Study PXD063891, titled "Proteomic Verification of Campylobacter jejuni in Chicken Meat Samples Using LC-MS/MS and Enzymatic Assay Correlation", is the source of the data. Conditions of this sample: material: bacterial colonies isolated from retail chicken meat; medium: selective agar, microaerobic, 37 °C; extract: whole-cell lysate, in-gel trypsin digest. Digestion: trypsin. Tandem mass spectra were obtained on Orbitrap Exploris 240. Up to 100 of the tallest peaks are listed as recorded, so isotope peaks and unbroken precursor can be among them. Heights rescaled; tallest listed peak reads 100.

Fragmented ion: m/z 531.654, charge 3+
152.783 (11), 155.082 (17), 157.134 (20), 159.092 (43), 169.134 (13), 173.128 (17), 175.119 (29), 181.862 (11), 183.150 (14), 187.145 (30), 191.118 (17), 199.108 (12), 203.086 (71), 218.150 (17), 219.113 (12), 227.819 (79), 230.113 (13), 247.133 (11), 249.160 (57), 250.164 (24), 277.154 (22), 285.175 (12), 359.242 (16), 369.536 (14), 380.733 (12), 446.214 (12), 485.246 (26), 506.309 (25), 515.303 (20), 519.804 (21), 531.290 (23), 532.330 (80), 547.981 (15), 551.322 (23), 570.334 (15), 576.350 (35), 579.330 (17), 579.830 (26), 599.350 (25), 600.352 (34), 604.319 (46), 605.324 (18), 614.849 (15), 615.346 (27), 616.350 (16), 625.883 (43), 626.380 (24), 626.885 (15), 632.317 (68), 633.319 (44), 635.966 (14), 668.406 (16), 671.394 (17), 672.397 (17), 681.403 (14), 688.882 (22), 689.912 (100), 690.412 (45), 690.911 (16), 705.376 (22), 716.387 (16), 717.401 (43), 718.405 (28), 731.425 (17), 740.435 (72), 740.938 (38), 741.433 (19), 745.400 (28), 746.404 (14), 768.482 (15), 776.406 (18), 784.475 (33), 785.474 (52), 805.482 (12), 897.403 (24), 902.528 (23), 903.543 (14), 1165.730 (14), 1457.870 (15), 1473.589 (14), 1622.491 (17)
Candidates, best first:
1. ITQVIAERLPVTPR (confidence 99%)
Cleavages seen: 7 of 13 | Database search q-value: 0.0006 | Residues the ladder does not order: A6-L9, P10-P13
Peak assignments: y1 175.119, a2 187.145, y5++ 285.175, y9++ 519.804, y10++ 576.350, y11++ 625.883, y11++ iso1 626.380, y11++ iso2 626.885, y12-NH3++ 681.403, y12++ 689.912, y12++ iso1 690.412, y12++ iso2 690.911, y13-H2O++ 731.425, y13++ 740.435, y13++ iso1 740.938, y13++ iso2 741.433